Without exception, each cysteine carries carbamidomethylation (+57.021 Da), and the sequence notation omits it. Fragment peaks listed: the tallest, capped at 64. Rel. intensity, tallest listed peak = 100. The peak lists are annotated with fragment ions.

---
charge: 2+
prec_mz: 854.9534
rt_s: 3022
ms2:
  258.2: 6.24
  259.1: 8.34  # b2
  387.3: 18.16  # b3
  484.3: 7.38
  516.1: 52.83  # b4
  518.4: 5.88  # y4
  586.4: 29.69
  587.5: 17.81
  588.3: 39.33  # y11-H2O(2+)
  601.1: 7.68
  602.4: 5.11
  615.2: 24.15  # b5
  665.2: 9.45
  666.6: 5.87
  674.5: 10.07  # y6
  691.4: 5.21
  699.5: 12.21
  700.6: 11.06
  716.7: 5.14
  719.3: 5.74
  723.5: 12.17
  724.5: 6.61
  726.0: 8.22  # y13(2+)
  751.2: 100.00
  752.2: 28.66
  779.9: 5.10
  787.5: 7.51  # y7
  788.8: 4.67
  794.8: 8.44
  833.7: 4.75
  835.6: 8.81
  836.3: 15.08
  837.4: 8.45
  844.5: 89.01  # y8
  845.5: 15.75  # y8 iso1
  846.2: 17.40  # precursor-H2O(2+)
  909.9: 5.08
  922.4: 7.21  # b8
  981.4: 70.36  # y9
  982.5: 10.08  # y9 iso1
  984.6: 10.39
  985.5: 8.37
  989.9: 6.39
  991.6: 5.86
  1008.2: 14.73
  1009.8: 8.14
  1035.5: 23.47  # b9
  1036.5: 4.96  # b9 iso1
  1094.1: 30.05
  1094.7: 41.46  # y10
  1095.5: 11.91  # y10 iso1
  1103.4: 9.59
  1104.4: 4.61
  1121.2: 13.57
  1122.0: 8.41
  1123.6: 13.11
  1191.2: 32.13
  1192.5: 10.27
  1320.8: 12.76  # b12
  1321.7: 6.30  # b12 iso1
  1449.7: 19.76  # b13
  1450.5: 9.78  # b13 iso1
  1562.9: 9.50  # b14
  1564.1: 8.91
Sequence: [-17.0265]-QFQEVLHGLGVEEIK, 0.99
Modifications: cyclisation to pyroglutamate on the N-terminus
Elemental formula: C78H121N19O24
Mass error: +5.3 ppm
Matched intensity: 50%
Bond coverage: 12 of 14
Organism: Anaerotignum neopropionicum
Precursor neutral mass: 1707.892 Da
Order not shown by the fragments: Q1-F2, G10-V11

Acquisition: Species listed for the study: Acetobacterium wieringae and Anaerotignum neopropionicum DSM 3847. The sample: strain: Acetobacterium wieringae strain JM + Anaerotignum neopropionicum DSM 3847; material: cell pellet; treatment: carbon monoxide with 20 mM acetate; medium: basal medium with 1 mM formate, 0.1 g/L yeast extract, 20 mM acetate, CO/N2/CO2 (50:30:20) headspace; time: day 15; extract: SDS lysate, in-gel trypsin digest; fraction: gel slice 3. The proteins were cleaved with trypsin. Fragmentation: CID; instrument: LTQ Orbitrap. Fragment masses are of low resolution, good to about 0.5 m/z.